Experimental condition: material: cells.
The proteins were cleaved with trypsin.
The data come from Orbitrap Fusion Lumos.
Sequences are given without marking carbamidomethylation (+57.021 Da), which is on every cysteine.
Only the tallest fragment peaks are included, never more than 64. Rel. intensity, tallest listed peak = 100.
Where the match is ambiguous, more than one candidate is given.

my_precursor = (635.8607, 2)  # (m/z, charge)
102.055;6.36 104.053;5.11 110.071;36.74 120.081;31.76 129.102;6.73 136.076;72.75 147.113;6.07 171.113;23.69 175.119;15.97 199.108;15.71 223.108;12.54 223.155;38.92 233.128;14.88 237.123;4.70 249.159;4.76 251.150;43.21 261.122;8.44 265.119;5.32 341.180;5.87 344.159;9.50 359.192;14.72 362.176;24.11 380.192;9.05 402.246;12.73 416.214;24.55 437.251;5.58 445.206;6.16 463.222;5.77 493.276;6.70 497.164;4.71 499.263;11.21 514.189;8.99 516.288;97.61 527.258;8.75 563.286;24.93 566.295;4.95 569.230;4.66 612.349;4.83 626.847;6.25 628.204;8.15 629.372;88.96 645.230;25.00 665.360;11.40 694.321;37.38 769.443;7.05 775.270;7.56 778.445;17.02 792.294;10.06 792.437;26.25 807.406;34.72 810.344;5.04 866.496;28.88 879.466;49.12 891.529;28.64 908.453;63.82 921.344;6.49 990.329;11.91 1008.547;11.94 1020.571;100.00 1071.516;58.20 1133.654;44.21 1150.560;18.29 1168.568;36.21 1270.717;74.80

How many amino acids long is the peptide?
The peptide has 10 residues.

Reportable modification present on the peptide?
No, none.

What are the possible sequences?
HLELLVEYVR - 0.99

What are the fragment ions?
1020.571 y8
1270.717 precursor
136.076 Y immonium
1133.654 y9
251.150 b2
223.155 a2
110.071 H immonium
891.529 y7
778.445 y6
175.119 y1
665.360 y5
380.192 b3
493.276 b4
102.055 E immonium
437.251 y3
566.295 y4